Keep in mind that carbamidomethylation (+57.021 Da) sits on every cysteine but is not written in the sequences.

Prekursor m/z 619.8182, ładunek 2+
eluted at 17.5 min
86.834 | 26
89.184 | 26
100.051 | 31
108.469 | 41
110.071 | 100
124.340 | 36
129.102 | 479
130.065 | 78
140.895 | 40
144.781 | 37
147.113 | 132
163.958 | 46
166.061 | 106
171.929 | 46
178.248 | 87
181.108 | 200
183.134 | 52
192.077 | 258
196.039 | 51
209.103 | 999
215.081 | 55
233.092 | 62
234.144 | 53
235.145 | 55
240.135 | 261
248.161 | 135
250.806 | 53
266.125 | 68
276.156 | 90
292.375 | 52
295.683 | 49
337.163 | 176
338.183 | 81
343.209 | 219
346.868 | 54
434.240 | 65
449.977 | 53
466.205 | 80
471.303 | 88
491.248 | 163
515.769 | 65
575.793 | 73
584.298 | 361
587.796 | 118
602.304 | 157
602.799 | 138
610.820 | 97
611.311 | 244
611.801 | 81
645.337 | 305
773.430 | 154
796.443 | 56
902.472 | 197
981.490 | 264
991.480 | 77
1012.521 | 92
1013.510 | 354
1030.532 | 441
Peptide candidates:
* AHQEKPNWTK, very strong, 99%
Calculated monoisotopic mass: 1237.6204 Da; Precursor error: +1.2 ppm; Cleavages seen: 8 of 9; Order not fixed by the main ion series: P6-N7
Annotated peaks: 110.07 imm H, 129.10 y1-H2O, 147.11 y1, 181.11 a2, 209.10 b2, 248.16 y2, 266.13 internal-HQ, 337.16 b3, 434.24 y3, 466.21 b4, 515.77 y8^2+, 584.30 y9^2+, 611.31 precursor-NH3^2+, 645.34 y5, 773.43 y6, 902.47 y7, 991.48 b8, 1012.52 y8-H2O, 1013.51 y8-NH3, 1030.53 y8

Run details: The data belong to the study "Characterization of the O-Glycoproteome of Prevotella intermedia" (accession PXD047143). The sample under study is from Prevotella intermedia ATCC 25611 = DSM 20706. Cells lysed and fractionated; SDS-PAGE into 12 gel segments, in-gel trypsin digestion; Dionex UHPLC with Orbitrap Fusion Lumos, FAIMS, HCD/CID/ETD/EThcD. Conditions of this sample: strain: ATCC 25611. Digestion enzyme: trypsin. Which instrument? Orbitrap Fusion Lumos.